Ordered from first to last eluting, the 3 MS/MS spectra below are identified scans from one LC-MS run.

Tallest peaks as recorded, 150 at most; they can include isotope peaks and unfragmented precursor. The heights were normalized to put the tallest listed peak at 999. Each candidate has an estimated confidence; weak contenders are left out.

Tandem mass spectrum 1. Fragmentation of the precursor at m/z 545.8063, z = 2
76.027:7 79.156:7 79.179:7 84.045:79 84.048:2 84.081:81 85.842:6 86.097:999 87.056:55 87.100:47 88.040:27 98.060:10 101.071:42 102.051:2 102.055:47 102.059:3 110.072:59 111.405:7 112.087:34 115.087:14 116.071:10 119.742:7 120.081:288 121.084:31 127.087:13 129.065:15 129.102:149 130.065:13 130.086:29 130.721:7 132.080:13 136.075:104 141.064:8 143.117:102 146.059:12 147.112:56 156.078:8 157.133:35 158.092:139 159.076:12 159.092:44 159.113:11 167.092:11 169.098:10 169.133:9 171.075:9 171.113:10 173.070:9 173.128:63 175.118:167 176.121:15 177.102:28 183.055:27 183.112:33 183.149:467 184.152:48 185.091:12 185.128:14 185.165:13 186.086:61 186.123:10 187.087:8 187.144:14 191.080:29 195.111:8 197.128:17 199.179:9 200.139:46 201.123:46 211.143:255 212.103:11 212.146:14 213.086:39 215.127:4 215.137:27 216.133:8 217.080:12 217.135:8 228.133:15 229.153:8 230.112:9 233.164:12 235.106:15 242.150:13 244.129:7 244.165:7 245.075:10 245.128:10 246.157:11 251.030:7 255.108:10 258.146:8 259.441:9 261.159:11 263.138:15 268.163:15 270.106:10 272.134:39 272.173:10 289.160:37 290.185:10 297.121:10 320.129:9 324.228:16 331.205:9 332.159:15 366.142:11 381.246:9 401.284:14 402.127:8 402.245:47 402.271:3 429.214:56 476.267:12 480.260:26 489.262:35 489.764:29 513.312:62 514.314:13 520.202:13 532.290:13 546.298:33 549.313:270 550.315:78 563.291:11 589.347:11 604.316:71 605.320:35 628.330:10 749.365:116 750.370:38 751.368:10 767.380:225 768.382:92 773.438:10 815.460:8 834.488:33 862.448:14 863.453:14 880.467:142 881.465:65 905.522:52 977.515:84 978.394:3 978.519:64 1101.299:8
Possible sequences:
1. IPLW(+31.99)FLNR (very likely)
Mass error: +0.9 ppm; Cleavages seen: 7 of 7
Fragment ions: 86.097 [immonium L/I] | 87.056 [immonium N] | 87.100 [immonium L/I isotope] | 112.087 [immonium R-17] | 120.081 [immonium F] | 121.084 [immonium F isotope] | 158.092 [y1-17] | 159.092 [immonium W] | 175.118 [y1] | 176.121 [y1 isotope] | 183.149 [a2] | 184.152 [a2 isotope] | 200.139 [int. LN-28] | 211.143 [b2] | 212.146 [b2 isotope] | 228.133 [int. LN] | 233.164 [int. FL-28] | 261.159 [int. FL] | 272.134 [y2-17] | 289.160 [y2] | 324.228 [b3] | 332.159 [int. LW(+31.99)] | 366.142 [int. W(+31.99)F] | 402.245 [y3] | 429.214 [int. PLW(+31.99)] | 489.262 [y7^2] | 489.764 [y7^2 isotope] | 532.290 [y4-17] | 549.313 [y4] | 550.315 [y4 isotope] | 767.380 [y5] | 768.382 [y5 isotope] | 880.467 [y6] | 881.465 [y6 isotope] | 977.515 [y7] | 978.519 [y7 isotope]

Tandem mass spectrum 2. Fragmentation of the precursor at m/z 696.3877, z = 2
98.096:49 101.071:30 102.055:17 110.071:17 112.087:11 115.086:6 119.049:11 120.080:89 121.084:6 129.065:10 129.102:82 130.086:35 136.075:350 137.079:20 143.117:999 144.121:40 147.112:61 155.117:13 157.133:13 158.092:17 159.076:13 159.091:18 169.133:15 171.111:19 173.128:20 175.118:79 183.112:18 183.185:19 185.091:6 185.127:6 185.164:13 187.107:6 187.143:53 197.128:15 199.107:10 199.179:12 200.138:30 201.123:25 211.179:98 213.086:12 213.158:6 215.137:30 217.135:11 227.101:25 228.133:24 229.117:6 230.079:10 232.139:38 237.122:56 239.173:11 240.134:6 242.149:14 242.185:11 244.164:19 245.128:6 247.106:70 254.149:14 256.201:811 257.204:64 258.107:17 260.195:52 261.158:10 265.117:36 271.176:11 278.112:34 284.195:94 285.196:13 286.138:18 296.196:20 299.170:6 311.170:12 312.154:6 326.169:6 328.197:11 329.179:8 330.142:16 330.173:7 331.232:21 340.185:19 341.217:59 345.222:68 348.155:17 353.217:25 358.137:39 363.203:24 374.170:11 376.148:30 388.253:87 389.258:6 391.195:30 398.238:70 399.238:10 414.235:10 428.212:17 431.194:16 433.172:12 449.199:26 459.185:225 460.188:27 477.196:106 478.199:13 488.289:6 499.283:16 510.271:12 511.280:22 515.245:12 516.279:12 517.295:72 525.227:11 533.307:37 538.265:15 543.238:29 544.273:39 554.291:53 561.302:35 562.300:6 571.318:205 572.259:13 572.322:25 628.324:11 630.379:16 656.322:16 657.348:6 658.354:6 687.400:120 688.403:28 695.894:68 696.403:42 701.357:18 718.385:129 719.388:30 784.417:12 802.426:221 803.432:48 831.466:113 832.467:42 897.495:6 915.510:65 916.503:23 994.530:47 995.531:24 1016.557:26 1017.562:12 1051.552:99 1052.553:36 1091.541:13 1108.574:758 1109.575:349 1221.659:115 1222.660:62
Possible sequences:
1. (+57.02)-LIGGYLFPEIGR (very likely)
Mass error: -0.0 ppm; Cleavages seen: 10 of 11
Fragment ions: 102.055 [immonium E] | 112.087 [immonium R-17] | 120.080 [immonium F] | 121.084 [immonium F isotope] | 136.075 [immonium Y] | 137.079 [immonium Y isotope] | 143.117 [a1] | 144.121 [a1 isotope] | 158.092 [y1-17] | 171.111 [b1] | 175.118 [y1] | 199.107 [int. PE-28] | 217.135 [int. FP-28] | 227.101 [int. PE] | 228.133 [int. IGG] | 232.139 [y2] | 245.128 [int. FP] | 256.201 [a2] | 257.204 [a2 isotope] | 261.158 [int. LF] | 278.112 [int. GGY] | 284.195 [b2] | 285.196 [b2 isotope] | 328.197 [y3-17] | 340.185 [int. PEI] | 341.217 [b3] | 345.222 [y3] | 374.170 [int. FPE] | 391.195 [int. IGGY] | 398.238 [b4] | 399.238 [b4 isotope] | 533.307 [a5] | 554.291 [y5-17] | 561.302 [b5] | 571.318 [y5] | 572.322 [y5 isotope] | 701.357 [y6-17] | 718.385 [y6] | 719.388 [y6 isotope] | 831.466 [y7] | 832.467 [y7 isotope] | 994.530 [y8] | 995.531 [y8 isotope] | 1051.552 [y9] | 1052.553 [y9 isotope] | 1091.541 [y10-17] | 1108.574 [y10] | 1109.575 [y10 isotope] | 1221.659 [y11] | 1222.660 [y11 isotope]

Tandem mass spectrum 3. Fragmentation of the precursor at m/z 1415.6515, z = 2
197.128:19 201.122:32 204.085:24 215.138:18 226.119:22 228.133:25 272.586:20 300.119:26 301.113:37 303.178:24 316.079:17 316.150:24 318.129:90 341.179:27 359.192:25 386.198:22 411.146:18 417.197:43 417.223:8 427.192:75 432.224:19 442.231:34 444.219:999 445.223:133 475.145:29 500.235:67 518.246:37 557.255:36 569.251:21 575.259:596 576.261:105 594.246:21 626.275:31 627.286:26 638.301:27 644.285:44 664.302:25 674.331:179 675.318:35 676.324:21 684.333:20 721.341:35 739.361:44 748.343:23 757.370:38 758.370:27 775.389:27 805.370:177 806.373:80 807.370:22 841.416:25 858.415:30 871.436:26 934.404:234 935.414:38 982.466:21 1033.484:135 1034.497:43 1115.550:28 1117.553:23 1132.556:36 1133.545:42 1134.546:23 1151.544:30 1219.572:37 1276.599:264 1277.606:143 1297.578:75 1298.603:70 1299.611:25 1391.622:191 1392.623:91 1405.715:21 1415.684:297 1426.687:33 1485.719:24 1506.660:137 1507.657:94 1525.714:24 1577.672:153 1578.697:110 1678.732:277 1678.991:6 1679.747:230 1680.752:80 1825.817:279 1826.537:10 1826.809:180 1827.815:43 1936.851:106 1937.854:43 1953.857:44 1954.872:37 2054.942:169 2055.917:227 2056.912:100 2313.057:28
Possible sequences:
1. TTDVTGSITQFTADDGSVVEMVMPGDR at M+1 (near certain)
Cleavages seen: 19 of 26
Fragment ions: 197.128 [int. IT-18] | 201.122 [int. VT] | 215.138 [int. IT] | 300.119 [b3-18] | 316.150 [int. TDV] | 318.129 [b3] | 359.192 [int. TGSI] | 417.197 [b4] | 427.192 [y4-17] | 444.219 [y4] | 445.223 [y4 isotope] | 500.235 [b5-18] | 518.246 [b5] | 557.255 [b6-18] | 575.259 [b6] | 576.261 [b6 isotope] | 644.285 [b7-18] | 674.331 [y6] | 757.370 [b8-18] | 758.370 [b8-18 isotope] | 775.389 [b8] | 805.370 [y7] | 806.373 [y7 isotope] | 807.370 [y7 2nd isotope] | 858.415 [b9-18] | 934.404 [y8] | 935.414 [y8 isotope] | 1033.484 [y9] | 1132.556 [y10] | 1133.545 [b11-18] | 1134.546 [b11-18 isotope] | 1151.544 [b11] | 1219.572 [y11] | 1276.599 [y12] | 1277.606 [y12 isotope] | 1391.622 [y13] | 1392.623 [y13 isotope] | 1506.660 [y14] | 1507.657 [y14 isotope] | 1577.672 [y15] | 1678.732 [y16] | 1679.747 [y16 isotope] | 1680.752 [y16 2nd isotope] | 1825.817 [y17] | 1826.809 [y17 isotope] | 1827.815 [y17 2nd isotope] | 1936.851 [y18-17] | 1937.854 [y18-17 isotope] | 1953.857 [y18] | 1954.872 [y18 isotope] | 2054.942 [y19]

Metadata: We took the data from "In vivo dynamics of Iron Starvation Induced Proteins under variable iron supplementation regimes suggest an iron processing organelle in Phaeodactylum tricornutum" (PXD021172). Species sampled: Phaeodactylum tricornutum. Experimental condition: material: cells. The protein sample was treated with trypsin for digestion. Acquisition instrument: Q Exactive Plus.